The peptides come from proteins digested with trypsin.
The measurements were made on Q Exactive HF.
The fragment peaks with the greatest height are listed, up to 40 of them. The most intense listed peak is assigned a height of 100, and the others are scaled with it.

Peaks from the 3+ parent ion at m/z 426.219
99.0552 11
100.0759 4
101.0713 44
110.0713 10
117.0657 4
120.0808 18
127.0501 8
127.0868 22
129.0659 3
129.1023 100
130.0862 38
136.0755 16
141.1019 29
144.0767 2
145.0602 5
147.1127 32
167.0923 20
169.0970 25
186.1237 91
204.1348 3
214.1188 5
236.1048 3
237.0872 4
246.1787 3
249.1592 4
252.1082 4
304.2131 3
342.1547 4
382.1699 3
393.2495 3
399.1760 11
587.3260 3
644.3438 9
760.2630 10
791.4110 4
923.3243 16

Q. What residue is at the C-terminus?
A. Lysine (K).

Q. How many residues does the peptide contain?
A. Number of residues: 11.

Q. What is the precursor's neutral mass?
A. Computed: 1275.635 Da. Method: (m/z − 1.00728) × 3.

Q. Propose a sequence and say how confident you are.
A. NVGSQFGH(+57.02)FVK
Confidence in the match: fairly high

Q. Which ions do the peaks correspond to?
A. y1-H2O = 129.10 | a2 = 186.12 | imm(Q) = 101.07 | y1-NH3 = 130.09 | y1 = 147.11 | imm(F) = 120.08 | internal FGH(+57.02) = 399.18 | imm(H) = 110.07 | y5 = 644.34 | b2 = 214.12 | y6 = 791.41 | y2 = 246.18 | y4 = 587.33 | y3 = 393.25

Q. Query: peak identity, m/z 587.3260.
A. At m/z 587.3260: y4, corresponding to the last 4 residues (HFVK), charge 1+.

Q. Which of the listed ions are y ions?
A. y1, y2, y3, y4, y5 and y6.

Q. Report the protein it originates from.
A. Venom protein (A0A646QCB8, Hemiscolopendra marginata), residues 160 to 170.